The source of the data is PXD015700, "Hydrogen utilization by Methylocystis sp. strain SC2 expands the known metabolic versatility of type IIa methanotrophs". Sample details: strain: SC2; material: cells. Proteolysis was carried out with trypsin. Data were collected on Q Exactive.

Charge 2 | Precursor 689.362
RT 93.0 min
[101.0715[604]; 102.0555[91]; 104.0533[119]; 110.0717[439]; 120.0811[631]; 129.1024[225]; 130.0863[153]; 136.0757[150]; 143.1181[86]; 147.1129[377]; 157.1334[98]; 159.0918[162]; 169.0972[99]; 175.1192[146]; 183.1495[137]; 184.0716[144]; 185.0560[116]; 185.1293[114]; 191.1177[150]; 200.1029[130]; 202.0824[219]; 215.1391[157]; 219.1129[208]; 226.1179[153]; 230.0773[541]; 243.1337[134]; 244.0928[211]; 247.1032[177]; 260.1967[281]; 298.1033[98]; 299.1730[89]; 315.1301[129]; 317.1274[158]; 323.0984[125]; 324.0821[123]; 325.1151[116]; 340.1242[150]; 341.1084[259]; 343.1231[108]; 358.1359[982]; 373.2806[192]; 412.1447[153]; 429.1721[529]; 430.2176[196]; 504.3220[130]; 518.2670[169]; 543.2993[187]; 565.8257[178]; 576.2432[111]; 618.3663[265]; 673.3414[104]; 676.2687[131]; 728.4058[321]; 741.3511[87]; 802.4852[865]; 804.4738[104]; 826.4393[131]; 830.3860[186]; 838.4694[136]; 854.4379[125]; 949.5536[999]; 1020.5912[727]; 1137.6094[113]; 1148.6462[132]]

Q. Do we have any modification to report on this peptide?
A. None to report.

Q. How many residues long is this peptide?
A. It has 12 residues.

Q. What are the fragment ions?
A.
147.1129,y1 +K
260.1967,y2 +L
373.2806,y3 +L
504.3220,y4 +M
618.3663,y5 +N
802.4852,y7 +IA
949.5536,y8 +F
1020.5912,y9 +A
1148.6462,y10 +Q
230.0773,b2 +ND
358.1359,b3 +Q
429.1721,b4 +A
576.2432,b5 +F
129.1024,y1-H2O
130.0863,y1-NH3
340.1242,b3-H2O
341.1084,b3-NH3
412.1447,b4-NH3
202.0824,a2
157.1334,int IA-CO
185.1293,int IA
191.1177,int AF-CO
200.1029,int QA
219.1129,int AF
244.0928,int DQ
299.1730,int IAN
315.1301,int DQA
317.1274,int ANM
101.0715,Q immonium
104.0533,M immonium
120.0811,F immonium

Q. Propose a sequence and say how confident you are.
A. NDQAFIANMLLK
Confidence in the match: confident, 99%
Also possible: n/a

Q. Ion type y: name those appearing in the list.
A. y1, y2, y3, y4, y5, y7, y8, y9 and y10.

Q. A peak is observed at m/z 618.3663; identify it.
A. m/z 618.3663 corresponds to y5, i.e. the last 5 residues (NMLLK), charge 1+.

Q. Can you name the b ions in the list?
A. b2, b3, b4 and b5.